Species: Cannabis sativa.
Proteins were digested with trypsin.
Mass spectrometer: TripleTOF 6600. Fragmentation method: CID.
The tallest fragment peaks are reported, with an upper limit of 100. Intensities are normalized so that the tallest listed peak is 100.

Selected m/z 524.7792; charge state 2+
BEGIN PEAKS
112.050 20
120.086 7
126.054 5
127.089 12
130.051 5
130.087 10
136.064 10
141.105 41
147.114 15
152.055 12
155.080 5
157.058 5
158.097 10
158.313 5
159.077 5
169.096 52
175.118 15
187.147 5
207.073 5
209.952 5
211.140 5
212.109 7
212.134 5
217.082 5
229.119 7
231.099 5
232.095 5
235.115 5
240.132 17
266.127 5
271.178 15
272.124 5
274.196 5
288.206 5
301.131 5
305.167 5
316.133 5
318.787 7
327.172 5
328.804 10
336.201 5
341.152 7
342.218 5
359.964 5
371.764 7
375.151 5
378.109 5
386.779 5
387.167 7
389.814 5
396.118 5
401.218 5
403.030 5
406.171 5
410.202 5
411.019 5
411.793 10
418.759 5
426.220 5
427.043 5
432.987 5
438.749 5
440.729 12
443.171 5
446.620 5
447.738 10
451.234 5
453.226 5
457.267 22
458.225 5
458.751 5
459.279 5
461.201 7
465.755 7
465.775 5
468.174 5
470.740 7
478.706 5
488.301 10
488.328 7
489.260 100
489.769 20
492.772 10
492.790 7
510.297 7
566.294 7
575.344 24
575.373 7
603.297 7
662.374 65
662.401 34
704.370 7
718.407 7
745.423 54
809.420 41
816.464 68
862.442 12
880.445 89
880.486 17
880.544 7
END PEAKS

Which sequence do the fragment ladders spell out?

The neutral mass of the precursor (m/z 524.7792, 2+) is 1047.544 Da.

With water plus a proton (19.018) as the starting point, the y ladder from the C-terminus reads:
y1 175.118: +156.100 = R
y2 288.206: +113.088 = L/I
y4 488.328: +200.122 = a mass that would fit L/I + S, or T + V
y5 575.344: +87.016 = S
y6 662.374: +87.030 = S
y7 809.420: +147.046 = M(+15.99)
y8 880.445: +71.025 = A
Subtract the last y ion from the whole peptide (MH+): 168.11 = a mass that would fit A + P

For the b series, read from the N-terminus and start from a proton (1.007):
b2 169.096: +168.089 = a mass that would fit A + P
b3 240.132: +71.036 = A
b4 387.167: +147.035 = M(+15.99)

These singly charged ions give only part of the sequence: [gap 168.089]AM[Oxidation]SS[gap 200.122]LR. L = Leu or Ile.

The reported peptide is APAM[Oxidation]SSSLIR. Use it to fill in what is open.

Gap 168.089 -> AP (168.090)
Gap 200.122 -> SL (200.116)
Peptide mass: 1047.538 Da (calculated).

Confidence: very strong, 99%
Marked peaks: y1 175.12, y2 288.21, y4 488.33, y5 575.34, y6 662.37, y7 809.42, y8 880.45, y8++ 440.73, y9++ 489.26, b2 169.10, b3 240.13, b4 387.17, y2-NH3 271.18, y8-H2O 862.44, b5-CH4SO 410.20, a2 141.11, a3 212.13, p-CH4SO++ 492.77, int PAM[Oxidation] 316.13